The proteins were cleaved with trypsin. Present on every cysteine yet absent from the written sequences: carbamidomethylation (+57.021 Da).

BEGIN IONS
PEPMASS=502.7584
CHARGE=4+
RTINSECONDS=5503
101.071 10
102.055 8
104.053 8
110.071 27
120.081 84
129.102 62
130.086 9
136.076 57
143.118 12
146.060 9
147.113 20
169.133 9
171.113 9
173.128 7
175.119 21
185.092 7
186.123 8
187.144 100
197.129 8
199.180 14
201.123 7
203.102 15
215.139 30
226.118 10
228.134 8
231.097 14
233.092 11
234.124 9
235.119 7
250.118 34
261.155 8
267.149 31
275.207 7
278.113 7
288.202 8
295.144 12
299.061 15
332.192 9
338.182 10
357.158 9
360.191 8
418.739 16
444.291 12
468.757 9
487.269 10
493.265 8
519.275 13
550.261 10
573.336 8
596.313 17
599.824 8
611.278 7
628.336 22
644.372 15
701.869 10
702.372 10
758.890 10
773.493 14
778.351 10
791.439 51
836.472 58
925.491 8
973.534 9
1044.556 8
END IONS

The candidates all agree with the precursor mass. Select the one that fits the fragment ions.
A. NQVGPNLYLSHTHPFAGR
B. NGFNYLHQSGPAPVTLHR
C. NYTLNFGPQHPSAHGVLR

C (NYTLNFGPQHPSAHGVLR).

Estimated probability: 99%
Ion assignments: Imm-F 120.081, y8 836.472, Imm-Y 136.076, a2 250.118, Imm-H 110.071, y12^2+ 628.336, y1 175.119, y8^2+ 418.739, y4 444.291, Imm-Q 101.071, y9^2+ 487.269, y13^2+ iso1 702.372, y13^2+ 701.869, y14^2+ 758.890, y9 973.534, y2 288.202, y11^2+ 599.824, b2 278.113